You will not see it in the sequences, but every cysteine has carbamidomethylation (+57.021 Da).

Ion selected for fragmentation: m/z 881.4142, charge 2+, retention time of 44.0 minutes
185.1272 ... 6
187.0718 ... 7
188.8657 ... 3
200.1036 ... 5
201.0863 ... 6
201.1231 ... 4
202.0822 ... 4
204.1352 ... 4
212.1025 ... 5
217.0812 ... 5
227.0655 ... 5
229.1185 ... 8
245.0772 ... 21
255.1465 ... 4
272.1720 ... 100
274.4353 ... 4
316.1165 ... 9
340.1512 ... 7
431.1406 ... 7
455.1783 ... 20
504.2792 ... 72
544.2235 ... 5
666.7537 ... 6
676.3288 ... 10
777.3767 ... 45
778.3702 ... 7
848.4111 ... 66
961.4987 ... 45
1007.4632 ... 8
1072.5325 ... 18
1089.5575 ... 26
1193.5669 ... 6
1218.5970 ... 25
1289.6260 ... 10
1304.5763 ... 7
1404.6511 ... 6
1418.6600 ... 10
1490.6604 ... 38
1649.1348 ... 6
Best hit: EDIDAEQLATGDLSER
Match probability: 0.99
Formula: C71H116N20O32
Calculated monoisotopic mass: 1760.8065 Da
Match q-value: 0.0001
Residues the ladder does not order: E1-D2, G11-D12, L13-R16
Labelled peaks: 504.2792 (y4) | 676.3288 (y6) | 777.3767 (y7) | 848.4111 (y8) | 961.4987 (y9) | 1089.5575 (y10) | 1218.5970 (y11) | 1289.6260 (y12) | 1404.6511 (y13) | 245.0772 (b2) | 544.2235 (b5) | 1072.5325 (y10-NH3) | 227.0655 (b2-H2O) | 340.1512 (b3-H2O) | 455.1783 (b4-H2O) | 217.0812 (a2) | 185.1272 (int. LA) | 187.0718 (int. DA) | 201.0863 (int. AE) | 201.1231 (int. LS) | 229.1185 (int. DI) | 316.1165 (int. DAE)

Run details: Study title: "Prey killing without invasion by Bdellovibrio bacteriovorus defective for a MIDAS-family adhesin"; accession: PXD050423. Sample details: organism: Escherichia coli prey with Bdellovibrio bacteriovorus predator; strain: B. bacteriovorus HD100 Δbd0875 on E. coli S17-1; material: empty bdelloplasts enriched by Percoll gradient; genotype: predator deletion of bd0875 (MIDAS adhesin). The peptides come from proteins digested with trypsin. Instrument: Q Exactive, HCD.